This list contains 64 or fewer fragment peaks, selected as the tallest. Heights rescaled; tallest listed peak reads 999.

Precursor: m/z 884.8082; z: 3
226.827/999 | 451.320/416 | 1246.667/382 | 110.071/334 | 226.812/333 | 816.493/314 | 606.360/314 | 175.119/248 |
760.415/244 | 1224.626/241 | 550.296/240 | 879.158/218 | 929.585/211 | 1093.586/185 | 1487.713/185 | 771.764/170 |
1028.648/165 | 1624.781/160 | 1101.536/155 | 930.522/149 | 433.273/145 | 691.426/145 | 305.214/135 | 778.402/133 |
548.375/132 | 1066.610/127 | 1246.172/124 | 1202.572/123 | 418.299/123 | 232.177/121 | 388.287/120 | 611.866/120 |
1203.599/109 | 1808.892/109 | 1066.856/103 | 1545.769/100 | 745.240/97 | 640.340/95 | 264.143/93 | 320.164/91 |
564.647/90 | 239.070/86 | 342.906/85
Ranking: {"(+304.21)-IGMPLLVHGEVTHADIDIFDR": "65%", "(+304.21)-LGMPLLVHGEVTHADIDIFDR": "35%"}
These differ only by I and L, which have the same mass.
Neutral mass: 2651.403 Da
Assigned peaks (best match): imm H = 110.071; b5+ = 816.493; b3+ = 606.360; y1+ = 175.119; y4+ = 550.296; b6+ = 929.585; y13+ = 1487.713; b7+ = 1028.648; y14+ = 1624.781; y9+ = 1101.536; tag ion = 305.214; y6+ = 778.402; y10+ = 1202.572; b1+ = 418.299; b9++ = 611.866
Likely interfering peptide: (+304.21)-QTPEIGYMPGHLTWYFGEELK(+304.21)K(+304.21) (4+), giving y1+ = 451.320; b4+ = 760.415; b6+ = 930.522; b7+ = 1093.586; b8+ = 1224.626

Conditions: The protease used was trypsin. Data acquired on Orbitrap Fusion Lumos.